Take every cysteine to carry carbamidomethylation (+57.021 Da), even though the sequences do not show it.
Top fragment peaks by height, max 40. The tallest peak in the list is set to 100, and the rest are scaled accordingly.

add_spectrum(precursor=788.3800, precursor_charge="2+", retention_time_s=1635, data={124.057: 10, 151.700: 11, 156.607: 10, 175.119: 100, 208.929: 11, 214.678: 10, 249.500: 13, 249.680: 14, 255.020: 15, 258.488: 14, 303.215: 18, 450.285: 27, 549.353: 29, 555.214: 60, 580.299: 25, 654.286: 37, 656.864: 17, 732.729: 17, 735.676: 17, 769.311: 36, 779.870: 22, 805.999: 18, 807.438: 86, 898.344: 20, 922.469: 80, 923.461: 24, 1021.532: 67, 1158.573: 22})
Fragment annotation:
y1 +R: 175.119
y2 +K: 303.215
y3 +F: 450.285
y4 +V: 549.353
y6 +EE: 807.438
y7 +D: 922.469
y8 +V: 1021.532
y9 +H: 1158.573
b5: 555.214
b6 +V: 654.286
b7 +D: 769.311
b8 +E: 898.344
p-NH3++: 779.870
Top candidate: SSQDHVDEEVFKR
ID confidence: fairly confident
Mods: none | Elemental formula: C66H102N20O25 | Monoisotopic mass: 1574.7325 Da | Explained intensity: 73% | From protein: Serine/threonine-protein kinase RIO1 (RIOK1, Q9BRS2) | Location: 415-427 | Species: Homo sapiens | Precursor neutral mass: 1574.745 Da

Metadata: Taxon: Homo sapiens. Proteins were digested with trypsin. Method used for fragmentation: HCD.